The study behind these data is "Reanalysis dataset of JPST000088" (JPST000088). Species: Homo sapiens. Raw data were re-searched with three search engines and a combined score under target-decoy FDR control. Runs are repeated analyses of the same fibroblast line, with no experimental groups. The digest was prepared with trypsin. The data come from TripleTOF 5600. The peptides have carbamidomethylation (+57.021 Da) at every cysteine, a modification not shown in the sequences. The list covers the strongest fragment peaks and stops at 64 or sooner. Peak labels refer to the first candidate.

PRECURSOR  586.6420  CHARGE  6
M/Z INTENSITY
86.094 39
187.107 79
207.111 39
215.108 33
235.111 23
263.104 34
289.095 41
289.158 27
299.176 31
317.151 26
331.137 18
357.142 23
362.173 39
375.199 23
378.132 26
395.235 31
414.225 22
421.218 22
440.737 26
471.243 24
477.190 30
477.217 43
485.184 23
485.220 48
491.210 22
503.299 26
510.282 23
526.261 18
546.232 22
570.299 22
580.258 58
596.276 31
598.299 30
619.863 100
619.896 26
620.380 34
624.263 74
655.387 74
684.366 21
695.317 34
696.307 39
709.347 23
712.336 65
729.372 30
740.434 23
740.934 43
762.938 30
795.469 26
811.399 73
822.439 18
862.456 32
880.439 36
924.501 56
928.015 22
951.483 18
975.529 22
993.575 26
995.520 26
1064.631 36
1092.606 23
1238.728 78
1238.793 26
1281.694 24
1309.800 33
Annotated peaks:
- 1238.728: y12
- 619.863: y12²⁺
- 655.387: y13²⁺ +A
- 740.434: y15²⁺ +GL
- 362.173: b3 +DVF
- 477.190: b4 +D
- 624.263: b5 +F
- 795.469: y16-H2O²⁺
- 975.529: y19-H2O²⁺
- 187.107: a2
- 357.142: PGSD internal
- 86.094: immonium L/I
Rank 1: DVFDFIPGSDQLNVISCQGLAPSQGRPGLSLVK [60%]